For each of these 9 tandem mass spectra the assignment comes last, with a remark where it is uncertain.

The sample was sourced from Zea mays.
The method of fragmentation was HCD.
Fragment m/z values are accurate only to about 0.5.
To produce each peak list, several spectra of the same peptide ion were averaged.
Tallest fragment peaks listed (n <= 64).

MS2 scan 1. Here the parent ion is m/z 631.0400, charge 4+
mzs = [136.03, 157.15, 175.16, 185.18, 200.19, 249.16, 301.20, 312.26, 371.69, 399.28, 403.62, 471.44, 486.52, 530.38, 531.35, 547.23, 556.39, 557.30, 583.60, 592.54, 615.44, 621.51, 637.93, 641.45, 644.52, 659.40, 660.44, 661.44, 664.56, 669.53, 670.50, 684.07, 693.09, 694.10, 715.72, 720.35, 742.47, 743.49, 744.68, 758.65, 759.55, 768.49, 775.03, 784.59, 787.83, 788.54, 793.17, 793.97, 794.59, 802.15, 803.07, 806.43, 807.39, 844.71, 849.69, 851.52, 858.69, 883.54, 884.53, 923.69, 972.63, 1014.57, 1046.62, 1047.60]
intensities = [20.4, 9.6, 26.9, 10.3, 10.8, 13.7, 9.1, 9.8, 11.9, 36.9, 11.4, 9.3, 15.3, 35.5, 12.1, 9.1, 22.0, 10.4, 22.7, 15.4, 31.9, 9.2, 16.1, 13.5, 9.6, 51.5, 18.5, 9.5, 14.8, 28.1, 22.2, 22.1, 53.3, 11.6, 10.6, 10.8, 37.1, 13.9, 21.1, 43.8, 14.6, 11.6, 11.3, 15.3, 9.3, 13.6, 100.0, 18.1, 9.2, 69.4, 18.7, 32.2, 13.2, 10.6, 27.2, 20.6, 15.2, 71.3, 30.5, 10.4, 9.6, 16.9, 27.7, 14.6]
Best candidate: RAQAELVDYHGSGMSIM[+15.9949]EMSHR
Confidence: 0.98
Fragment annotation: 136.03 Y immonium, 175.16 y(1), 200.19 y(3)++ or a(2), 312.26 y(2), 399.28 y(3), 530.38 y(4), 531.35 y(4) isotope, 556.39 b(5), 557.30 b(5) isotope, 592.54 b(10)++, 659.40 y(5), 660.44 y(5) isotope, 664.56 b(12)++, 669.53 b(6), 684.07 b(13)-H2O++, 693.09 b(13)++, 758.65 b(14)++, 768.49 b(7), 793.17 b(15)-H2O++, 802.15 b(15)++, 806.43 y(6), 807.39 y(6) isotope, 849.69 b(16)-H2O++, 858.69 b(16)++, 883.54 b(8), 884.53 b(8) isotope, 1046.62 b(9), 1047.60 b(9) isotope

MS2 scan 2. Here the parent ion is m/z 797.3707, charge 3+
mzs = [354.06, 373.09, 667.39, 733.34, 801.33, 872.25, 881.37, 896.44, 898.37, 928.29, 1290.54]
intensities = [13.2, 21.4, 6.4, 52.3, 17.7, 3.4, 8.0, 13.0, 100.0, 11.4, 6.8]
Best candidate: M[+15.9949]PQQPGGPQVN[+0.9840]GM[+15.9949]HPPSTAGVNR
Confidence: 0.30
Competing matches: M[+15.9949]PQQ[+0.9840]PGGPQVNGM[+15.9949]HPPSTAGVNR [0.20]; M[+15.9949]PQ[+0.9840]QPGGPQVNGM[+15.9949]HPPSTAGVNR [0.05]
The peaks do not settle the modification site.
Fragment annotation, assuming the first: 373.09 b(3), 667.39 y(20)-H2O+++, 801.33 y(8), 881.37 y(9)-NH3, 898.37 y(9)

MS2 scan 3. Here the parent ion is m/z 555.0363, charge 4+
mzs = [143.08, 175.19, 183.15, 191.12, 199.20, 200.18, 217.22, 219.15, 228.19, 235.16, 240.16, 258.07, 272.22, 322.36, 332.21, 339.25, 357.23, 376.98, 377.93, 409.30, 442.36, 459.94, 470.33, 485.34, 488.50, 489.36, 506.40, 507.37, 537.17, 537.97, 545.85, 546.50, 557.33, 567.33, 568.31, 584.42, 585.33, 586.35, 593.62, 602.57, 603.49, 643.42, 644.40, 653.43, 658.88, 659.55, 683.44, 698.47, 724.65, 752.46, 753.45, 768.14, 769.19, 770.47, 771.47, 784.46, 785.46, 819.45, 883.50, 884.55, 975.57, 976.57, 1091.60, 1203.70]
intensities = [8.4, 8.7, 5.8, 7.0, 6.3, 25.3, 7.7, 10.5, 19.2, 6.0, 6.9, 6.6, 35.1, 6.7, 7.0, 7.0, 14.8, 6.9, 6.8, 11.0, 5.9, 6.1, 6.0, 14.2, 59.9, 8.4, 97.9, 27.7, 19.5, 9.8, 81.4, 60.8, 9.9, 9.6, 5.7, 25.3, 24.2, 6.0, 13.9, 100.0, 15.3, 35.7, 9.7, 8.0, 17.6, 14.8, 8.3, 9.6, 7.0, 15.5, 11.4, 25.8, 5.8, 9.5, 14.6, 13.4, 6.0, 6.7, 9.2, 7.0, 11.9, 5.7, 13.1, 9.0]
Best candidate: NLEQVVSMILN[+0.9840]GFQHPHPR
Confidence: 0.98
Fragment annotation: 175.19 y(1), 200.18 a(2), 228.19 b(2), 272.22 y(2), 322.36 y(5)++, 339.25 b(3)-H2O, 357.23 b(3), 409.30 y(3), 459.94 y(7)++, 485.34 b(4), 488.50 y(8)++, 506.40 y(4), 507.37 y(4) isotope, 545.85 y(9)++, 567.33 b(5)-NH3, 584.42 b(5), 602.57 y(10)++, 643.42 y(5), 644.40 y(5) isotope, 658.88 y(11)++, 683.44 b(6), 724.65 y(12)++, 752.46 b(7)-H2O, 768.14 y(13)++, 770.47 b(7), 771.47 y(6), 883.50 b(8)-H2O, 975.57 y(8), 976.57 y(8) isotope, 1203.70 y(10)

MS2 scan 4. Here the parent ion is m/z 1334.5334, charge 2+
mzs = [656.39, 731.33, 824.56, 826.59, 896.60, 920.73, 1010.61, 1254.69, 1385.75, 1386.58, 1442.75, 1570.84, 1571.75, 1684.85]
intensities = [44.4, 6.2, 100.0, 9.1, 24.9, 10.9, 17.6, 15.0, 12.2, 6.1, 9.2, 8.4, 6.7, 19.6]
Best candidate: MYQ[+0.9840]GAGEDMGGAGGMDEDAPAGSGGPGPK
Confidence: 0.90
Fragment annotation: 656.39 y(8), 824.56 y(10), 1010.61 y(12), 1254.69 y(14), 1385.75 y(15), 1386.58 y(15) isotope, 1442.75 y(16), 1570.84 y(18), 1571.75 y(18) isotope, 1684.85 y(20)

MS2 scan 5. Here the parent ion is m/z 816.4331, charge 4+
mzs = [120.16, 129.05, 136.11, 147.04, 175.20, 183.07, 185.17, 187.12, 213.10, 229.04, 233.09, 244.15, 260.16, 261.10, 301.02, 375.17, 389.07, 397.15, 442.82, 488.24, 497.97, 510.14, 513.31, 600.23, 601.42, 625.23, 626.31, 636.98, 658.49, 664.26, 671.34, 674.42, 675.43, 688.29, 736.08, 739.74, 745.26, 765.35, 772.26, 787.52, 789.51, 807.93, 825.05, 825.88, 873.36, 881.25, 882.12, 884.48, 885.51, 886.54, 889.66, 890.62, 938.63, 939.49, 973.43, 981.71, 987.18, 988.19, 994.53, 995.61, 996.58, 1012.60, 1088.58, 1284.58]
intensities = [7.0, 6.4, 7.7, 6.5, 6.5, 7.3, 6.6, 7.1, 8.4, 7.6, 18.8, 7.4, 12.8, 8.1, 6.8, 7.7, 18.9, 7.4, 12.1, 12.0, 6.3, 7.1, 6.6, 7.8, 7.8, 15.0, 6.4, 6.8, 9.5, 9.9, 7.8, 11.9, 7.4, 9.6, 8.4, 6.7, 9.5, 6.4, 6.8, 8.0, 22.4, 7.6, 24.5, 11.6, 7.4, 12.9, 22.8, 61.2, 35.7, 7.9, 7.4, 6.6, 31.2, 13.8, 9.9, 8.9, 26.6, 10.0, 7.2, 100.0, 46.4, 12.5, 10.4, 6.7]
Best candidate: LVYHSATSSAGPLHGVALNN[+0.9840]PYQPLSVIDLK
Confidence: 0.65
Competing matches: LVYHSATSSAGPLHGVALN[+0.9840]NPYQPLSVIDLK [0.30]
The peaks do not settle the modification site.
Fragment annotation, assuming the first: 129.05 y(1)-H2O, 136.11 Y immonium, 147.04 y(1), 185.17 a(2), 213.10 b(2), 260.16 y(2), 375.17 y(3), 442.82 y(8)++, 488.24 y(4), 513.31 b(4), 600.23 b(5), 636.98 y(11)++, 664.26 b(20)+++, 671.34 b(6), 674.42 y(6), 772.26 b(7), 787.52 y(7), 789.51 b(16)++, 807.93 y(14)++, 825.05 b(17)++, 881.25 b(18)++, 884.48 y(8), 885.51 y(8) isotope, 938.63 b(19)++, 987.18 b(20)-H2O++, 994.53 y(9)-H2O, 995.61 y(9)-NH3 or b(20)++, 1012.60 y(9), 1284.58 b(13)

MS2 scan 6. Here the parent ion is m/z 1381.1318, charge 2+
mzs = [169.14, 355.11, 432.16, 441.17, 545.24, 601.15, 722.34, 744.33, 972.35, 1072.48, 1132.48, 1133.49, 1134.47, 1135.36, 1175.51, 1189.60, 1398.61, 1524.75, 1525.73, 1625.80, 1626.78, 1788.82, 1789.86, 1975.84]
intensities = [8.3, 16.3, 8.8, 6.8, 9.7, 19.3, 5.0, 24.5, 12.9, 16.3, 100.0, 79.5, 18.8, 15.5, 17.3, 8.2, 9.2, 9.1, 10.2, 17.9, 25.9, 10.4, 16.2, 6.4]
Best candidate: NLM[+15.9949]ENPAWYTQYTPYQAEIAQ[+0.9840]GR
Confidence: 0.60
Competing matches: NLM[+15.9949]ENPAWYTQYTPYQ[+0.9840]AEIAQGR [0.20]; NLM[+15.9949]ENPAWYTQ[+0.9840]YTPYQAEIAQGR [0.10]
The peaks do not settle the modification site.
Fragment annotation, assuming the first: 432.16 y(4), 545.24 y(5), 601.15 b(5)-NH3, 972.35 b(8), 1072.48 y(18)++, 1525.73 y(13), 1626.78 y(14), 1789.86 y(15), 1975.84 y(16)

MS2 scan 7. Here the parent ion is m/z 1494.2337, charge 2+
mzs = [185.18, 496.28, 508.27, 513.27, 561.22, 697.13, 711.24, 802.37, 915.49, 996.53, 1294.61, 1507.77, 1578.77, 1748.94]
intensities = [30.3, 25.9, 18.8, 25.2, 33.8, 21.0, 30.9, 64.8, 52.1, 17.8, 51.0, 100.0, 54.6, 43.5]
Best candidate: LMNGNNTGPINLGNPGEFTMLELAENVK
Confidence: 0.60
Fragment annotation: 513.27 b(5)-NH3, 802.37 b(8) or y(7), 915.49 y(8), 1294.61 y(11), 1507.77 b(15), 1748.94 y(16)

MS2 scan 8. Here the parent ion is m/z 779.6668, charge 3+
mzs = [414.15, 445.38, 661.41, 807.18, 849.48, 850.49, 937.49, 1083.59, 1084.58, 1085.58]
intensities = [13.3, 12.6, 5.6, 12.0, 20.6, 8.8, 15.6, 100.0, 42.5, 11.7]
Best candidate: M[+15.9949]DTETMETEAVPHDSSDANIK
Confidence: 0.45
Competing matches: MDTETM[+15.9949]ETEAVPHDSSDANIK [0.45]
The peaks do not settle the modification site.
Fragment annotation, assuming the first: 445.38 y(4), 807.18 y(15)++, 849.48 y(8), 850.49 y(8) isotope, 937.49 b(8)-H2O, 1083.59 y(10), 1084.58 y(10) isotope

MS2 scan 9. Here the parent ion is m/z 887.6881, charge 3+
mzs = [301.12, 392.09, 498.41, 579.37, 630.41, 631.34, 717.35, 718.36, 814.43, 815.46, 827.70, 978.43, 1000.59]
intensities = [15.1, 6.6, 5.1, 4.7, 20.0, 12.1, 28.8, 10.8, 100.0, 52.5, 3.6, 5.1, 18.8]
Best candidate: M[+15.9949]YQGAGAGM[+15.9949]GDAAGM[+15.9949]DEDAPSGGSGAGPK
Confidence: 0.60
Fragment annotation: 301.12 y(3), 498.41 y(6)-H2O, 630.41 y(8), 717.35 y(9), 718.36 y(9) isotope, 814.43 y(10), 815.46 y(10) isotope, 1000.59 y(12)